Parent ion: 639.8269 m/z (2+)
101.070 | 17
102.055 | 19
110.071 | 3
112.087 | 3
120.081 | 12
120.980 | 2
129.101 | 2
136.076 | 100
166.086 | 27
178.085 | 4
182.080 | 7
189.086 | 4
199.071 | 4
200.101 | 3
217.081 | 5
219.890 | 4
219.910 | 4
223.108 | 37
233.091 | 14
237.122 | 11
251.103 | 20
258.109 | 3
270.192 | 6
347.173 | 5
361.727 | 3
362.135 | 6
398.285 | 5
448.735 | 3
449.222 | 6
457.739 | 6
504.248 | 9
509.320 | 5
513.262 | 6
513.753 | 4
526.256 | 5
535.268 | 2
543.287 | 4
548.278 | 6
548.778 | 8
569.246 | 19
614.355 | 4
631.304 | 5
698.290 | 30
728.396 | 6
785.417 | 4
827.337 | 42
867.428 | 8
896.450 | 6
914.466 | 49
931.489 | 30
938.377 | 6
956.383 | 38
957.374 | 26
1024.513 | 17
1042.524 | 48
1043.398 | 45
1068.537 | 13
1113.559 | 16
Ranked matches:
1) RIKSENGEQAF - 0.99
Chemical formula: C54H87N17O19 | Bond coverage: 8 of 10 | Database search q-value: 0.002 | Source protein: UBX domain-containing protein 11 (UBXN11, Q5T124) | Protein's organism: Homo sapiens | Stretches of unproven order: R1-I2, S4-E5
Matched peaks:
- 101.070: immonium Q
- 102.055: immonium E
- 112.087: immonium R-NH3
- 120.081: immonium F
- 166.086: y1+
- 237.122: y2+
- 270.192: b2+
- 398.285: b3+
- 448.735: b8-H2O++
- 449.222: b8-NH3++
- 457.739: b8++
- 513.262: b9-NH3++
- 548.278: b10-H2O++
- 548.778: b10-NH3++
- 614.355: b5+
- 631.304: parent-NH3++
- 728.396: b6+
- 785.417: b7+
- 896.450: b8-H2O+
- 914.466: b8+
- 1024.513: b9-H2O+
- 1042.524: b9+
- 1113.559: b10+

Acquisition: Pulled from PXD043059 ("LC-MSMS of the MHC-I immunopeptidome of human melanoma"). The sample was obtained from Homo sapiens. Sample details: extract: MHC class I immunoprecipitated peptides. Prep note: protease digestion skipped. What were the spectra measured on? orbitrap.